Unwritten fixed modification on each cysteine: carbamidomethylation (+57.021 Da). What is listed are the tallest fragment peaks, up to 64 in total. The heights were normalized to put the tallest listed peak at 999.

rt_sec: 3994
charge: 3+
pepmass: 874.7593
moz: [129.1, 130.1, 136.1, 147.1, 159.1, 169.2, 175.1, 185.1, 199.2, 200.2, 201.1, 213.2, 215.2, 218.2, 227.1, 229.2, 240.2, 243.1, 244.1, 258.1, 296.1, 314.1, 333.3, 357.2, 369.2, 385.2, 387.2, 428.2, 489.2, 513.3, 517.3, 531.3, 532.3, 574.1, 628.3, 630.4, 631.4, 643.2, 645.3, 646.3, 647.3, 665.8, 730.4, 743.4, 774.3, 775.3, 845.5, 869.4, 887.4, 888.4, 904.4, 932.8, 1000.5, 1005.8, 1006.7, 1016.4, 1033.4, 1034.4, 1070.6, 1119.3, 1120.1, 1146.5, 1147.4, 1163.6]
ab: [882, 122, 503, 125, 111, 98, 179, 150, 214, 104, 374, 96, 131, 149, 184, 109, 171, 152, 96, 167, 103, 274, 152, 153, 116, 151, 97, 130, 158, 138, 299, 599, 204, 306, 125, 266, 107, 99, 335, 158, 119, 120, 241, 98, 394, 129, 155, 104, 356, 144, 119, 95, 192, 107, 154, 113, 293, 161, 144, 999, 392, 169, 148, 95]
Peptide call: SAVEQQM[+15.9949]NELLAEYLLENPTDAK [very strong]
Modified residues: oxidation on M7
Theoretical neutral mass: 2621.2531 Da
Mass error: +1.1 ppm
Matched intensity: 54%
Bond coverage: 18 of 22
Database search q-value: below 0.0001
Protein match: DNA gyrase subunit B (gyrB, P0AES7)
Position in protein: 347-369
Ion assignments: 129.1 [y1-H2O]; 136.1 [Imm-Y]; 147.1 [y1]; 159.1 [b2]; 201.1 [y2-NH3]; 218.2 [y2]; 240.2 [b3-H2O]; 258.1 [b3]; 333.3 [y3]; 369.2 [b4-H2O]; 387.2 [b4]; 531.3 [y5]; 532.3 [y5 isotope]; 628.3 [y6-NH3]; 630.4 [b11^2]; 643.2 [b6]; 645.3 [y6]; 646.3 [y6 isotope]; 665.8 [b12^2]; 774.3 [y7]; 775.3 [y7 isotope]; 887.4 [y8]; 888.4 [y8 isotope]; 904.4 [b8]; 1000.5 [y9]; 1016.4 [b9-NH3]; 1033.4 [b9]; 1034.4 [b9 isotope]; 1146.5 [b10]; 1147.4 [b10 isotope]; 1163.6 [y10]

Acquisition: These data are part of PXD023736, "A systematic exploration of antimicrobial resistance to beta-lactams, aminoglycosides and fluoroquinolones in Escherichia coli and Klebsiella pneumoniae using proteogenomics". The specimen is from Escherichia coli. The digestion used trypsin. These are HCD spectra acquired on Orbitrap Fusion Lumos. MS2 resolution: low (0.5 m/z tolerance).